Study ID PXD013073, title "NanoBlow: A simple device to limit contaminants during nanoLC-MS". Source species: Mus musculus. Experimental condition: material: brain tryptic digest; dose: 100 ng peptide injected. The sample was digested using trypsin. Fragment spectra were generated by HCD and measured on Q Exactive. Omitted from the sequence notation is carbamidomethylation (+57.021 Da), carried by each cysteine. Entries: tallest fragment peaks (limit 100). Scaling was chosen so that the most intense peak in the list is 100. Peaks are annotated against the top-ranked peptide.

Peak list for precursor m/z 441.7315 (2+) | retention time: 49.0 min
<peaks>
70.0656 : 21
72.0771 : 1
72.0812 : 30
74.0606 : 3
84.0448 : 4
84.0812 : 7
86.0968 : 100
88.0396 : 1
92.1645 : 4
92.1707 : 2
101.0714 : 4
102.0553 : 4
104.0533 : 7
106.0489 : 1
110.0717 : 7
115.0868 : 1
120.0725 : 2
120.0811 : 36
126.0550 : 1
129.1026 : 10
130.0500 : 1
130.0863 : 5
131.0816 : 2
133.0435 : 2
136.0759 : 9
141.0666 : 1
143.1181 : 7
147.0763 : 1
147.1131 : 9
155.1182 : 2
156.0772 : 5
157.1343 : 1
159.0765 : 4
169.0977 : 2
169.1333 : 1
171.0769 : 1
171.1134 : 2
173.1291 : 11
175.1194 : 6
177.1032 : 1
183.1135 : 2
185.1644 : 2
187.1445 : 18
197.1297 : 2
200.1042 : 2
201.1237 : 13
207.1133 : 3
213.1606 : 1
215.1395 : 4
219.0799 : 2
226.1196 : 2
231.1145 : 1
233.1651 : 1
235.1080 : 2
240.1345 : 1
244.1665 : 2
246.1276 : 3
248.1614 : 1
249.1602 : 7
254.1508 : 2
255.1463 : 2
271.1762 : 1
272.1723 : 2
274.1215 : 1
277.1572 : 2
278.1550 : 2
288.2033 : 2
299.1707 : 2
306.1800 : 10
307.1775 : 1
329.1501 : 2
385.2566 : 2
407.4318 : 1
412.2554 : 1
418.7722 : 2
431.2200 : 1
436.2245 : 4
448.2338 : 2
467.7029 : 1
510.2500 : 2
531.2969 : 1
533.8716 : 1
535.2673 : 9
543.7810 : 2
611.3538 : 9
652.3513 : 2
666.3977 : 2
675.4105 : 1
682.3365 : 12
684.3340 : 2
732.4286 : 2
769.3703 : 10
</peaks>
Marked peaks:
imm L/I 86.0968
imm F 120.0811
b2 201.1237
y5 682.3365
a2 173.1291
y6 769.3703
y4 535.2673
y1 175.1194
int CL-CO 246.1276
int SF-CO 207.1133
y2 288.2033
y3 448.2338
int SF 235.1080
imm C(cam) 133.0435
b2-H2O 183.1135
y2-NH3 271.1762
int CL 274.1215
Top candidate: LSFSCLR
Estimated confidence: near certain
Elemental formula: C38H63N11O11S | Calculated monoisotopic mass: 881.4429 Da | Backbone bonds with an ion: 6 of 6 | Protein match: Rab3 GTPase-activating protein non-catalytic subunit (Rab3gap2, Q8BMG7) | Residues: 602-608 | Species: Mus musculus | Neutral mass: 881.448 Da | Order taken from the database: none